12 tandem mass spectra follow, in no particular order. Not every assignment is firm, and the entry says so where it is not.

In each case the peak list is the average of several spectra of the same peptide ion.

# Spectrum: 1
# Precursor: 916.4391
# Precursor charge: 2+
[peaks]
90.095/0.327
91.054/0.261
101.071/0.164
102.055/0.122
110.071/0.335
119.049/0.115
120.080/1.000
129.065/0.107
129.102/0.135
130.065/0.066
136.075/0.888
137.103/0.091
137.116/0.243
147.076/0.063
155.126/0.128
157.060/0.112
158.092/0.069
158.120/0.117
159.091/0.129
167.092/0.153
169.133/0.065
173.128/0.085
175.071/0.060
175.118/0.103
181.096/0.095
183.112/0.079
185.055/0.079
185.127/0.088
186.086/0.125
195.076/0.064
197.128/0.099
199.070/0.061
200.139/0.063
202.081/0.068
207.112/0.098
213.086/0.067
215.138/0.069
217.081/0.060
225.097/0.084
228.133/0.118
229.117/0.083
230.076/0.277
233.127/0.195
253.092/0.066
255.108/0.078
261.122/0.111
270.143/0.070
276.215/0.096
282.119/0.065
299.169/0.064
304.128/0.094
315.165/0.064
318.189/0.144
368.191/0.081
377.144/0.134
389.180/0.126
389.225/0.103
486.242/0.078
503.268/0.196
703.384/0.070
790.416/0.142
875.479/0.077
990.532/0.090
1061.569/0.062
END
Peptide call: SSFNNINASISSIN(deam)AYK(deam)
Assignment confidence: unlikely, 20%
Close rivals: SSFNN(deam)INASISSINAYK(deam) [unlikely, 15%]; SSFN(deam)NINASISSINAYK(deam) [unlikely, 15%]; SSFNNIN(deam)ASISSINAYK(deam) [unlikely, 10%]; another sequence or form [possible, 40%]
Same sequence; the site is what is uncertain.
Identified fragments (top candidate): 120.080 = F immonium | 136.075 = Y immonium | 147.076 = a2 | 157.060 = b2-H2O | 175.071 = b2 | 299.169 = INA internal | 304.128 = b3-H2O

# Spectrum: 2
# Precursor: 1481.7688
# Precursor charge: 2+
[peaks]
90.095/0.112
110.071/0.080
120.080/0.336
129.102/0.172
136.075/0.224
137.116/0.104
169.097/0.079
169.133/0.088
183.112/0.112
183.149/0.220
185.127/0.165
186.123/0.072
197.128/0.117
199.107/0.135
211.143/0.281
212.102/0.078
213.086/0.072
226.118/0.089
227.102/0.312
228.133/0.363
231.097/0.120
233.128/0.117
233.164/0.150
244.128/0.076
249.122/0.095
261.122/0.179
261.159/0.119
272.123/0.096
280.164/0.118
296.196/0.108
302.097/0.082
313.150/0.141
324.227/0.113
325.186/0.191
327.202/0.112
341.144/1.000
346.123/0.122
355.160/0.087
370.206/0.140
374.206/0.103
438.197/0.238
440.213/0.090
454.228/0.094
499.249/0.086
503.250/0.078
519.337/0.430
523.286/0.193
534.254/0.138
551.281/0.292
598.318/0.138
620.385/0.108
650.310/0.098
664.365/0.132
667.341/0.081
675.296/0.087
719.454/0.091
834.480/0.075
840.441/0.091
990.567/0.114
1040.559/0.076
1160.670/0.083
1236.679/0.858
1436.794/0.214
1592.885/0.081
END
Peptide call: KVGM(ox)TR(carb)IFTEDGVSIPVTVIEVEANR(carb)
Assignment confidence: possible, 60%
Close rivals: another sequence or form [possible, 40%]
Identified fragments: 120.080 = F immonium | 211.143 = b2-NH3

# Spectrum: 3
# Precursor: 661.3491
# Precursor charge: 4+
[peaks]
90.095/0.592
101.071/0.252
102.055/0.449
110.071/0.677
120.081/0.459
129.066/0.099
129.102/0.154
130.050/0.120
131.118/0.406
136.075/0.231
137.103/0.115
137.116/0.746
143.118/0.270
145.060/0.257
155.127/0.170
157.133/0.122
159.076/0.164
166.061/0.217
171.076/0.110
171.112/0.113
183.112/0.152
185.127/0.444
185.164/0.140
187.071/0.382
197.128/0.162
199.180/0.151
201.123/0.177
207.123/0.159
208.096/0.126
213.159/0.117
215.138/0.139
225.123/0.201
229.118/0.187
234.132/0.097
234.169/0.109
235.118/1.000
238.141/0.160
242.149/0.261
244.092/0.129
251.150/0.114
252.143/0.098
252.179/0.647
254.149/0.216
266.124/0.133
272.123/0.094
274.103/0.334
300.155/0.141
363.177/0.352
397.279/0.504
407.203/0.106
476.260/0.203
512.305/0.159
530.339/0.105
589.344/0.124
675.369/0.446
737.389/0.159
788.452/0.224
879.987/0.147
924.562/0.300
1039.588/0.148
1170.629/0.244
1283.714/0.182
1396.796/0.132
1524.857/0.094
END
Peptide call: IQSGELSAIPHQ(deam)LIMDK(deam)IYDVLR(cit)
Assignment confidence: possible, 60%
Close rivals: another sequence or form [possible, 40%]
Identified fragments: 101.071 = Q immonium | 102.055 = E immonium | 110.071 = H immonium | 136.075 = Y immonium | 159.076 = y1-NH3 | 225.123 = b2-NH3 | 242.149 = b2 | 252.143 = y4++

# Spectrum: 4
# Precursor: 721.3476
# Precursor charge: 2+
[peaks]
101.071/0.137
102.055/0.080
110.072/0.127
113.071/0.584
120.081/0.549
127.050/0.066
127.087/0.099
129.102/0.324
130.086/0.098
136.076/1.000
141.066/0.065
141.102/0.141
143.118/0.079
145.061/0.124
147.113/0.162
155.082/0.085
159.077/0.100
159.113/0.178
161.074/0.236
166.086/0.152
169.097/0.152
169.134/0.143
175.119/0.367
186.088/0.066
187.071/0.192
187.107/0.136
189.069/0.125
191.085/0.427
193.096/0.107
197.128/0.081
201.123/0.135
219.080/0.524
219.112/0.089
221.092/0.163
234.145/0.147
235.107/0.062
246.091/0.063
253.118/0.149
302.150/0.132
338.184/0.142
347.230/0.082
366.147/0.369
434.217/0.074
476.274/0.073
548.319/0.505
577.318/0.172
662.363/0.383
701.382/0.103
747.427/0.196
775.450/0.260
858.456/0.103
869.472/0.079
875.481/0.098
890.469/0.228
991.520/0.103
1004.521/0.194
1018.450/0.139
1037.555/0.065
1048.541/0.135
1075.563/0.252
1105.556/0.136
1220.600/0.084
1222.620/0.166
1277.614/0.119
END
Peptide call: M(ox)AF(deam)AEQGITELSK
Assignment confidence: confident, 99%
Identified fragments: 101.071 = Q immonium | 102.055 = E immonium | 120.081 = F immonium | 129.102 = y1-H2O | 130.086 = y1-NH3 | 147.113 = y1 | 155.082 = b2-CH4SO | 191.085 = a2 | 219.080 = b2 | 234.145 = y2 | 347.230 = y3 | 476.274 = y4 | 577.318 = y5 | 747.427 = y7 | 858.456 = y8-NH3 | 875.481 = y8 | 1004.521 = y9 | 1075.563 = y10

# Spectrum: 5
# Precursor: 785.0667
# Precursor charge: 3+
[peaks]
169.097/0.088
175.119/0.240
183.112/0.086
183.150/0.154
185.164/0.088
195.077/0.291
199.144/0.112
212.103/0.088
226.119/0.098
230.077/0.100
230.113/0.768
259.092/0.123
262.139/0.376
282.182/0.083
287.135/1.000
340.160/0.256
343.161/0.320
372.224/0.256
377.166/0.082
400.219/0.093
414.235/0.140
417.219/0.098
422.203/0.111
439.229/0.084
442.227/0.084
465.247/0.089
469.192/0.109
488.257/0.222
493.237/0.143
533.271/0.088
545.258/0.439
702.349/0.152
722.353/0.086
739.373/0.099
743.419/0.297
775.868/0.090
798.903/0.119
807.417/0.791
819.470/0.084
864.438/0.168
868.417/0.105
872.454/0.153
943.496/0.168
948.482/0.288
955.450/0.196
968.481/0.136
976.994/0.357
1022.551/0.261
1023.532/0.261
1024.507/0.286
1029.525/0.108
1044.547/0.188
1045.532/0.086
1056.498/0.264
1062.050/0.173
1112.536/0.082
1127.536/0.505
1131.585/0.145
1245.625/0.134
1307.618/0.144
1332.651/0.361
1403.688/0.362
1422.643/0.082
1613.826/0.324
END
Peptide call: TQGLGPANPIASNSTAEGK(pam)AQNR
Assignment confidence: probable, 90%
Identified fragments: 175.119 = y1 | 212.103 = b2-H2O | 226.119 = GPA internal | 230.113 = b2 | 282.182 = PIA internal | 287.135 = b3 | 340.160 = GPAN internal | 372.224 = a4 | 400.219 = b4 | 417.219 = y3 | 439.229 = b5-H2O | 488.257 = y4 | 722.353 = b8-NH3 | 739.373 = b8 | 798.903 = y15-H2O++ | 968.481 = y19-H2O++ | 1024.507 = b21-NH3++ | 1045.532 = y9

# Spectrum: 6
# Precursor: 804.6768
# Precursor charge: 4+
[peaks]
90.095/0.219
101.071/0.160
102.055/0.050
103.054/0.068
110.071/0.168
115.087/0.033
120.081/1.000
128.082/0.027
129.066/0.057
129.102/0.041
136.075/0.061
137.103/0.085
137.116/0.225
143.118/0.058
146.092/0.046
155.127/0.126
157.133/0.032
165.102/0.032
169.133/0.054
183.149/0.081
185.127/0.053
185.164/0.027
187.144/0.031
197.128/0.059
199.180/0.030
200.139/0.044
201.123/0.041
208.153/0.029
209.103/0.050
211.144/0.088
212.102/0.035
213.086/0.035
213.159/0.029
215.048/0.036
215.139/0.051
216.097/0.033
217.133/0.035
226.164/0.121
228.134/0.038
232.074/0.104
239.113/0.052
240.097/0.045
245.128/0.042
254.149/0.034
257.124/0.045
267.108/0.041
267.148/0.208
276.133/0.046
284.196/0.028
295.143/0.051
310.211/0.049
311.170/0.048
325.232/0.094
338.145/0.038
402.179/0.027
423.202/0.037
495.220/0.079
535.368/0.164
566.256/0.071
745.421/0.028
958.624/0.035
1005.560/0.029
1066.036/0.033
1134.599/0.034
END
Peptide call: FFQQPALR(+10)DVTIEEFNAVAHELDPIVAK(+8)
Assignment confidence: possible, 60%
Close rivals: another sequence or form [possible, 40%]
Identified fragments: 101.071 = Q immonium | 102.055 = E immonium | 110.071 = H immonium | 120.081 = F immonium | 137.116 = y1-H2O | 155.127 = y1 | 157.133 = AL-CO internal | 183.149 = PI-CO internal | 185.127 = AL internal | 185.164 = IV-CO internal | 187.144 = TI-CO internal | 197.128 = TI-H2O internal | 201.123 = VT internal | 208.153 = y2-H2O | 209.103 = AH internal | 211.144 = PI internal | 213.086 = DP internal | 213.159 = IV internal | 215.139 = TI internal | 226.164 = y2 | 239.113 = HE-CO internal | 257.124 = QQ internal | 267.108 = HE internal | 267.148 = a2 | 276.133 = FQ internal | 284.196 = IVA internal | 295.143 = b2 | 310.211 = PIV internal | 325.232 = y3 | 338.145 = AHE internal | 423.202 = b3 | 495.220 = HELD internal | 535.368 = y5

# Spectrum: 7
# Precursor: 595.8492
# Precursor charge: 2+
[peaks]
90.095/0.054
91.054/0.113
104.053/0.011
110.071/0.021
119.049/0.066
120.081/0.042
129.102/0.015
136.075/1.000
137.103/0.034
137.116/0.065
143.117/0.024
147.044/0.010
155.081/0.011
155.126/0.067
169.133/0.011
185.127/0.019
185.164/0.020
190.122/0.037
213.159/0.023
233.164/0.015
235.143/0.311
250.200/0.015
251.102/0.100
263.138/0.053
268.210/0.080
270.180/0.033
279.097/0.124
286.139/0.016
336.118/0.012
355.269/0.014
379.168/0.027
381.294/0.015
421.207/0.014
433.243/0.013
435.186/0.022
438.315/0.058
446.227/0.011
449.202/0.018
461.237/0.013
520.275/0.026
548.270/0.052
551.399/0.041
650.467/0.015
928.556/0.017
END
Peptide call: YVDYVLGILK(+8)
Assignment confidence: confident, 99%
Identified fragments: 136.075 = Y immonium | 137.116 = y1-H2O | 155.126 = y1 | 185.164 = VL-CO internal | 213.159 = VL internal | 235.143 = a2 | 250.200 = y2-H2O | 251.102 = DY-CO internal | 263.138 = b2 | 268.210 = y2 | 270.180 = VLG internal | 279.097 = DY internal | 381.294 = y3 | 433.243 = YVLG internal | 438.315 = y4 | 551.399 = y5 | 650.467 = y6 | 928.556 = y8

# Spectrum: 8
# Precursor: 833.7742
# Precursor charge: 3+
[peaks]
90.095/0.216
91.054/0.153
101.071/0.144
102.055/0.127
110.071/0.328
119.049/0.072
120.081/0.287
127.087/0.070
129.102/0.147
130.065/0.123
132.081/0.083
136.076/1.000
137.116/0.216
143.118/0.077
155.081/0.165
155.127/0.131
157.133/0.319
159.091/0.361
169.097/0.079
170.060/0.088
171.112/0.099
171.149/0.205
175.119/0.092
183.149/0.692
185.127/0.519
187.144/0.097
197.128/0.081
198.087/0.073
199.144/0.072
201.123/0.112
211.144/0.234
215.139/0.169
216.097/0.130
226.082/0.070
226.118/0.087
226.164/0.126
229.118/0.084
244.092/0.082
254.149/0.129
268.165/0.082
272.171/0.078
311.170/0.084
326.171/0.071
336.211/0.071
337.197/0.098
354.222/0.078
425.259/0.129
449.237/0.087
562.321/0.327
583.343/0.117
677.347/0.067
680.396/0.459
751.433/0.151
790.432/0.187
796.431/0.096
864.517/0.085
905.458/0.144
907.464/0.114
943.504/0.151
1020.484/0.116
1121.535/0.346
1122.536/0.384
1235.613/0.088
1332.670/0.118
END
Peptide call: ALLTNVHGLNLENWQEELAQAK(+8)
Assignment confidence: probable, 90%
Identified fragments: 101.071 = Q immonium | 102.055 = E immonium | 110.071 = H immonium | 137.116 = y1-H2O | 155.127 = y1 | 157.133 = a2 | 159.091 = W immonium | 185.127 = b2 | 226.164 = y2 | 336.211 = y3-H2O | 337.197 = y3-NH3 | 354.222 = y3 | 425.259 = y4 | 796.431 = y7 | 907.464 = y8-NH3

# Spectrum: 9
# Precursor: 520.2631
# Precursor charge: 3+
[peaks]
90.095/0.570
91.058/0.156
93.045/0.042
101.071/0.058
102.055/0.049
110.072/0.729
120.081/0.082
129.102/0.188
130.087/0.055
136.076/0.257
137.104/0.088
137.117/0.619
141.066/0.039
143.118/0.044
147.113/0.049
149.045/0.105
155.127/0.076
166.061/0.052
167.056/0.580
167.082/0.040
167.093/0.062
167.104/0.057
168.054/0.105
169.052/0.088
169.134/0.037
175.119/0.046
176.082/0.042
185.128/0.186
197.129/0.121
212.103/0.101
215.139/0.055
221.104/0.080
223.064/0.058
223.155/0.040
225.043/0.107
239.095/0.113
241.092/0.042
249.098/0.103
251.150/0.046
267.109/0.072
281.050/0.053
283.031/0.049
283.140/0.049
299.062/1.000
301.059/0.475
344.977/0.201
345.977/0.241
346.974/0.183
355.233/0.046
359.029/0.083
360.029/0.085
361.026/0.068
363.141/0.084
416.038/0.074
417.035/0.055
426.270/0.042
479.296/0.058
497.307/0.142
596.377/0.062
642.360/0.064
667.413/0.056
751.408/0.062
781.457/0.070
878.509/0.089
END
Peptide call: EHNYHPNAVAAGLR(+10)
Assignment confidence: confident, 99%
Identified fragments: 102.055 = a1 | 110.072 = H immonium | 136.076 = Y immonium | 185.128 = y1 | 249.098 = b2-H2O | 267.109 = b2 | 283.140 = PNA internal | 355.233 = y3 | 363.141 = b3-H2O | 426.270 = y4 | 497.307 = y5 | 596.377 = y6 | 667.413 = y7 | 781.457 = y8 | 878.509 = y9

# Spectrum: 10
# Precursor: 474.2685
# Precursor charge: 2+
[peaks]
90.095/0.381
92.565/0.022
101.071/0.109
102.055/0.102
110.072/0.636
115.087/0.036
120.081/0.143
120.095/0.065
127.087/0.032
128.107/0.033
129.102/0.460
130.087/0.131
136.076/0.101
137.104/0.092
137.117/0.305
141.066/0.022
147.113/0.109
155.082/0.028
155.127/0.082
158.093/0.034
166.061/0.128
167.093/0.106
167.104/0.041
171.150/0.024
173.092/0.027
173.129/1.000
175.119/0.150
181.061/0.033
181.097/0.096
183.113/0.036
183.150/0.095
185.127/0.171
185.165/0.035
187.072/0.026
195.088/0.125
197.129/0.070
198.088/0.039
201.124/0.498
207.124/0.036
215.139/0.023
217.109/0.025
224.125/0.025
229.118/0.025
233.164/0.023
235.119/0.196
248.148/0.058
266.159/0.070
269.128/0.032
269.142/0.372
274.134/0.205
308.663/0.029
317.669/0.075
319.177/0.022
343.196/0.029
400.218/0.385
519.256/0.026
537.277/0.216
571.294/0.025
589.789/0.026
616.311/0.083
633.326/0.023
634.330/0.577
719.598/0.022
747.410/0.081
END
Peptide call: TVLPHGTGR(+10)
Assignment confidence: confident, 99%
Identified fragments: 110.072 = H immonium | 167.093 = HG-CO internal | 173.129 = a2 | 183.113 = b2-H2O | 185.127 = y1 | 195.088 = HG internal | 201.124 = b2 | 207.124 = PH-CO internal | 235.119 = PH internal | 269.142 = y5++ | 308.663 = y6-H2O++ | 317.669 = y6++ | 343.196 = y3 | 400.218 = y4 | 537.277 = y5 | 634.330 = y6 | 747.410 = y7

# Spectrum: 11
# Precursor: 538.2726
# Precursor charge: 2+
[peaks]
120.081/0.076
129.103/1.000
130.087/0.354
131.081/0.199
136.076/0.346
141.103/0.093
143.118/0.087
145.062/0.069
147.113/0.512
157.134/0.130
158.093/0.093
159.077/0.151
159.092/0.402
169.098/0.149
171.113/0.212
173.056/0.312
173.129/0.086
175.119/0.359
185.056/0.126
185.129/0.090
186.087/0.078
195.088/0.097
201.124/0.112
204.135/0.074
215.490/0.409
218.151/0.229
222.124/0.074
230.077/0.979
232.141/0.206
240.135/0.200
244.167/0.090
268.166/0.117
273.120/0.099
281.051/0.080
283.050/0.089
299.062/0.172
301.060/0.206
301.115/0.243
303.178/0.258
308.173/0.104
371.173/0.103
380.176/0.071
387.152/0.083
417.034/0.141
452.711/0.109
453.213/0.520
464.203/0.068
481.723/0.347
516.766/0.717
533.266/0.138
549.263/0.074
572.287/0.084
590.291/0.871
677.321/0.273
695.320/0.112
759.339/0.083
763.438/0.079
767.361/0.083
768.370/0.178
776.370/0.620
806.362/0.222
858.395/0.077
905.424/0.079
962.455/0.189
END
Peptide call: IGVEGATTDGR
Assignment confidence: confident, 99%
Identified fragments: 143.118 = a2 | 158.093 = y1-NH3 | 171.113 = b2 | 175.119 = y1 | 232.141 = y2 | 453.213 = y9++ | 481.723 = y10++ | 549.263 = y5 | 677.321 = y7 | 806.362 = y8 | 905.424 = y9 | 962.455 = y10

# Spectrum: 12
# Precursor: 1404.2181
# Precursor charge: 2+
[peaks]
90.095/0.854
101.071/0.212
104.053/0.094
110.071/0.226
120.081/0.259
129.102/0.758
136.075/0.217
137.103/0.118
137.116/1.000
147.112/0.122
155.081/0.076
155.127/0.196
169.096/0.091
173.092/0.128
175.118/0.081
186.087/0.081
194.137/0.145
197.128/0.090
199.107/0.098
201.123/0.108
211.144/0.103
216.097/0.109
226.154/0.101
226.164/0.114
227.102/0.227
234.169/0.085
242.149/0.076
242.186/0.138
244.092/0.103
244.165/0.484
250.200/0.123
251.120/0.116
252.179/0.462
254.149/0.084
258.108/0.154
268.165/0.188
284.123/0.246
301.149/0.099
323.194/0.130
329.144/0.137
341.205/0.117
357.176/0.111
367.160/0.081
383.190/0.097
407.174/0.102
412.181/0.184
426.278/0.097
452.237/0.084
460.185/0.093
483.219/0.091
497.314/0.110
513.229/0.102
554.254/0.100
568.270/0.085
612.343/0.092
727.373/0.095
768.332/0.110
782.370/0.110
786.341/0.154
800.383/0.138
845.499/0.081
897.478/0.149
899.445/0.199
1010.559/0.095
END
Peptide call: GK(+8)FMQEAVPEGTGAMAAIIGLDDASIAK(+8)
Assignment confidence: probable, 90%
Identified fragments: 101.071 = Q immonium | 104.053 = M immonium | 120.081 = F immonium | 137.116 = y1-H2O | 155.127 = y1 | 194.137 = b2 | 226.164 = y2 | 323.194 = b3-H2O | 341.205 = b3 | 426.278 = y4 | 497.314 = y5 | 612.343 = y6 | 727.373 = y7 | 782.370 = b7-H2O | 800.383 = b7 | 897.478 = y9 | 899.445 = b8 | 1010.559 = y10

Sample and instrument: The sample comes from Escherichia coli. Method used for fragmentation: HCD.